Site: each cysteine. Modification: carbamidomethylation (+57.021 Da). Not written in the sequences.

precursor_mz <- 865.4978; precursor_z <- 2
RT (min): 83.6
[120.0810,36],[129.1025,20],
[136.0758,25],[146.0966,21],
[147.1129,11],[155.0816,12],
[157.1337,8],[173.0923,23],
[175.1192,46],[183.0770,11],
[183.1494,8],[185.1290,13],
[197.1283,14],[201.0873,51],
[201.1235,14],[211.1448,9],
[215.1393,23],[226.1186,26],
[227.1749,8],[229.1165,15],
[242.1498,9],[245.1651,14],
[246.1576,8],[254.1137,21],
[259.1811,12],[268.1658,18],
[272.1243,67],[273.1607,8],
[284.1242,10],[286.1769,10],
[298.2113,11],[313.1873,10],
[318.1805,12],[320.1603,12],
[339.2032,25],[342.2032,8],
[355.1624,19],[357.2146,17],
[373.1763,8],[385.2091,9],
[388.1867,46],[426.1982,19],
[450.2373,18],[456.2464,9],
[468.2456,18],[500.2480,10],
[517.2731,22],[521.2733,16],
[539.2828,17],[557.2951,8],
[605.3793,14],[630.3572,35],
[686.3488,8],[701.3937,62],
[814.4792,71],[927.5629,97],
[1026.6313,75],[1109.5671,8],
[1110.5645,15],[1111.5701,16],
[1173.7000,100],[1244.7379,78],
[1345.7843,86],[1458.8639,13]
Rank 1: EAALTAFVLIALQE[Methyl]AR
Confidence: 0.90
Modified residues: methylation on E14
Elemental formula: C79H132N20O23
Theoretical neutral mass: 1728.9774 Da
Explained intensity: 73%
Cleavages seen: 13 of 15
Residues the ladder does not order: E1-A2, Q13-E14
Annotation:
[120.0810,36] imm(F),[129.1025,20] unknown,
[136.0758,25] unknown,[146.0966,21] unknown,
[147.1129,11] unknown,[155.0816,12] unknown,
[157.1337,8] internal AL-CO,[173.0923,23] a2+,
[175.1192,46] y1+,[183.0770,11] b2-H2O+,
[183.1494,8] unknown,[185.1290,13] internal AL,
[197.1283,14] internal LT-H2O,[201.0873,51] b2+,
[201.1235,14] unknown,[211.1448,9] unknown,
[215.1393,23] internal LT,[226.1186,26] unknown,
[227.1749,8] internal LI,[229.1165,15] unknown,
[242.1498,9] internal LQ,[245.1651,14] unknown,
[246.1576,8] y2+,[254.1137,21] b3-H2O+,
[259.1811,12] unknown,[268.1658,18] internal ALT-H2O,
[272.1243,67] b3+,[273.1607,8] unknown,
[284.1242,10] unknown,[286.1769,10] internal ALT,
[298.2113,11] internal LIA,[313.1873,10] internal ALQ,
[318.1805,12] internal AFV,[320.1603,12] internal TAF,
[339.2032,25] unknown,[342.2032,8] unknown,
[355.1624,19] unknown,[357.2146,17] a4+,
[373.1763,8] unknown,[385.2091,9] b4+,
[388.1867,46] unknown,[426.1982,19] unknown,
[450.2373,18] unknown,[456.2464,9] internal ALQE[Methyl],
[468.2456,18] b5-H2O+,[500.2480,10] y4-NH3+,
[517.2731,22] y4+,[521.2733,16] unknown,
[539.2828,17] b6-H2O+,[557.2951,8] b6+,
[605.3793,14] unknown,[630.3572,35] y5+,
[686.3488,8] b7-H2O+,[701.3937,62] y6+,
[814.4792,71] y7+,[927.5629,97] y8+,
[1026.6313,75] y9+,[1109.5671,8] unknown,
[1110.5645,15] unknown,[1111.5701,16] unknown,
[1173.7000,100] y10+,[1244.7379,78] y11+,
[1345.7843,86] y12+,[1458.8639,13] y13+

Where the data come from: enzyme=trypsin. The mass spectrometer used was Q Exactive, with HCD as the fragmentation method.